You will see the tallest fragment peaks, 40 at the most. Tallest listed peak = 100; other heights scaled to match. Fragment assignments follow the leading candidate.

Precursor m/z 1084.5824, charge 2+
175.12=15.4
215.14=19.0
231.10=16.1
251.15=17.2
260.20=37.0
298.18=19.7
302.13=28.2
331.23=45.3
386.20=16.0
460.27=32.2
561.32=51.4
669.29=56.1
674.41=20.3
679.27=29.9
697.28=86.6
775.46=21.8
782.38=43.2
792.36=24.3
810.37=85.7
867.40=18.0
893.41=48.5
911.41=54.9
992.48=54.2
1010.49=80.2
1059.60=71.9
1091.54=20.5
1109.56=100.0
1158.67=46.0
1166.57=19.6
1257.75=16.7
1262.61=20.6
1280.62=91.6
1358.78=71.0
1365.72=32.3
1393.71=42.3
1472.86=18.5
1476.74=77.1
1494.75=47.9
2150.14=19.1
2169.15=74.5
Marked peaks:
ion	m/z
y2	260.20
y3	331.23
y4	460.27
y5	561.32
y6	674.41
y7	775.46
y11	1059.60
y12	1158.67
y13	1257.75
y14	1358.78
b8	697.28
b9	810.37
b10	911.41
b11	1010.49
b12	1109.56
b13	1166.57
b15	1280.62
b16	1393.71
b17	1494.75
b8-H2O	679.27
b9-H2O	792.36
b10-H2O	893.41
b11-H2O	992.48
b12-H2O	1091.54
b15-H2O	1262.61
b17-H2O	1476.74
a8	669.29
a9	782.38
a16	1365.72
internal LT	215.14
internal TE	231.10
internal HL	251.15
internal TEA	302.13
Interpretation: TAGSAGDHLTVVGGGITLTEALK (0.99)
Modified residues: none
Calculated mass: 2167.1485 Da
Bonds covered: 13 of 22
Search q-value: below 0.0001

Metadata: Sample: Schistosoma mansoni. Conditions of this sample: material: male head; time: adult, 45 days after mouse infection; sex: male. The sample was digested using trypsin.